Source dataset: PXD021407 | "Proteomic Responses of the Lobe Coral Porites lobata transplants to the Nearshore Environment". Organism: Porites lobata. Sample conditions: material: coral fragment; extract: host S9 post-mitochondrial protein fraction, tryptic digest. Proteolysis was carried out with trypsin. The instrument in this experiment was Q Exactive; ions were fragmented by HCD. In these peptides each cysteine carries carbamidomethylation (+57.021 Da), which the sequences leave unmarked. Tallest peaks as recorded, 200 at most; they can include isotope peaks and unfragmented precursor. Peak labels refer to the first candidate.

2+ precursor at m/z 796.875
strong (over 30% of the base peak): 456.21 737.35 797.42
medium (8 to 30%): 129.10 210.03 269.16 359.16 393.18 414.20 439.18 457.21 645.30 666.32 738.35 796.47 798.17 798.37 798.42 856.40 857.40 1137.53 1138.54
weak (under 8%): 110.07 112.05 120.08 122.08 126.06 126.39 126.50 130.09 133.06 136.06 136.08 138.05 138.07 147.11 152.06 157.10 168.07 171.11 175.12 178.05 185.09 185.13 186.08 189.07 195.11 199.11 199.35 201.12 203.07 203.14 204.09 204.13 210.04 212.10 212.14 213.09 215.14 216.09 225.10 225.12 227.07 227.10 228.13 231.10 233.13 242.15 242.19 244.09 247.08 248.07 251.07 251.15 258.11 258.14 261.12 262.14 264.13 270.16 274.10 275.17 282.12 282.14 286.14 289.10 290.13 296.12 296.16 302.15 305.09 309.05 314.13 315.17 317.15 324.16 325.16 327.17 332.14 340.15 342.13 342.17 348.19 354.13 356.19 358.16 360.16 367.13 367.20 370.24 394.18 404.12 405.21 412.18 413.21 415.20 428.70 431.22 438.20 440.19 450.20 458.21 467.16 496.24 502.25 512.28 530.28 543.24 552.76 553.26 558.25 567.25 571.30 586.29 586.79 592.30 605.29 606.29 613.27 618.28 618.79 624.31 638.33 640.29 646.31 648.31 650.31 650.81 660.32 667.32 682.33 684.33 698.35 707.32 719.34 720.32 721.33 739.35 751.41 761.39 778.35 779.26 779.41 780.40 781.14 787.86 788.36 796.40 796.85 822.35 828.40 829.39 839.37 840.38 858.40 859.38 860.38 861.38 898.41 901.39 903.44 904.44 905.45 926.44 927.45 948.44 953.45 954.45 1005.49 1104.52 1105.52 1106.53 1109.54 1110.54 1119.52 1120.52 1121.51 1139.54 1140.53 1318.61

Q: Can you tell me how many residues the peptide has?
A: The peptide has 14 residues.

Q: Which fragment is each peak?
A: y1+ +N at 133.06 | y3+ +PE at 359.16 | y4+ +P at 456.21 | y5+ +S at 543.24 | y6+ +P at 640.29 | y7+ +P at 737.35 | y9+ +PN at 948.44 | b2+ +KL at 242.19 | b3+ +Q at 370.24 | b4+ +C at 530.28 | b5+ +D at 645.30 | b7+ +PN at 856.40 | b7++ at 428.70 | b8+ +P at 953.45 | b10+ +PS at 1137.53 | b12++ +PP at 666.32 | y2-H2O+ at 244.09 | y3-NH3+ at 342.13 | y4-H2O+ at 438.20 | y4-NH3+ at 439.18 | y7-H2O+ at 719.34 | y7-NH3+ at 720.32 | b7-NH3+ at 839.37 | b10-H2O+ at 1119.52 | b10-NH3+ at 1120.52 | a7+ at 828.40 | a10+ at 1109.54 | precursor-NH3++ at 788.36 | internal PS-CO at 157.10 | internal PS at 185.09 | internal PP at 195.11 | internal PE-CO at 199.11 | internal PN at 212.10 | internal DP at 213.09 | internal PE at 227.10 | internal LQ at 242.15 | internal PPS-H2O at 264.13 | internal PPS at 282.14 | internal QC at 289.10 | internal PPE at 324.16 | internal QCD at 404.12 | internal PPSPPE at 605.29 | internal PPE isotope at 325.16 | y3+ isotope at 360.16 | y4-NH3+ isotope at 440.19 | y4+ isotope at 457.21 | y4+ 2nd isotope at 458.21 | internal PPSPPE isotope at 606.29 | b5+ isotope at 646.31 | y7-NH3+ isotope at 721.33 | y7+ isotope at 738.35 | y7+ 2nd isotope at 739.35 | b7-NH3+ isotope at 840.38 | b7+ isotope at 857.40 | b7+ 2nd isotope at 858.40 | b8+ isotope at 954.45 | a10+ isotope at 1110.54 | b10-NH3+ isotope at 1121.51 | b10+ isotope at 1138.54 | b10+ 2nd isotope at 1139.54 | b10+ 3rd isotope at 1140.53

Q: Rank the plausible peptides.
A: KLQCDPNPPSPPEN
Probability: 0.99